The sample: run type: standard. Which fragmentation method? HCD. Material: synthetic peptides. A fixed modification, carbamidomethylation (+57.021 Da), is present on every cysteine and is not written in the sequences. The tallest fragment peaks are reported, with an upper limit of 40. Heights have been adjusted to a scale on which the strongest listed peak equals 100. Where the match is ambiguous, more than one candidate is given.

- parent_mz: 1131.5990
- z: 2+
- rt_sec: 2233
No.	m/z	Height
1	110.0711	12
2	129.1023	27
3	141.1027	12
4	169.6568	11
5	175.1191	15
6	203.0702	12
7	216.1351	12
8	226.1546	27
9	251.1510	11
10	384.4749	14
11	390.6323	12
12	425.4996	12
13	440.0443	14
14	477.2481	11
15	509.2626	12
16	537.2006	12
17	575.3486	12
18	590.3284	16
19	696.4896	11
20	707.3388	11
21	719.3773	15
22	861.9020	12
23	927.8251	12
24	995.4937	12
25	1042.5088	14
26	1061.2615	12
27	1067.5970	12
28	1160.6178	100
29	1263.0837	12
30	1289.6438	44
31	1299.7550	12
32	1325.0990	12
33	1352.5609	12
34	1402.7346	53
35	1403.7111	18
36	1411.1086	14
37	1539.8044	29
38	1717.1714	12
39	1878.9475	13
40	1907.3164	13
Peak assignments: {"110.0711": "imm H", "141.1027": "a2+", "175.1191": "y1+", "216.1351": "int. KS", "226.1546": "int. PK", "251.1510": "int. LH", "477.2481": "int. PELH", "575.3486": "y5+", "590.3284": "int. PELHL", "1160.6178": "y10+", "1289.6438": "y11+", "1402.7346": "y12+", "1539.8044": "y13+", "1878.9475": "y16+"}
Rank 1: APKSPELHLEPLNCTTISVR
ID confidence: 90%
Molecular formula: C98H164N28O31S | Calculated mass: 2261.1838 Da | Intensity explained: 52%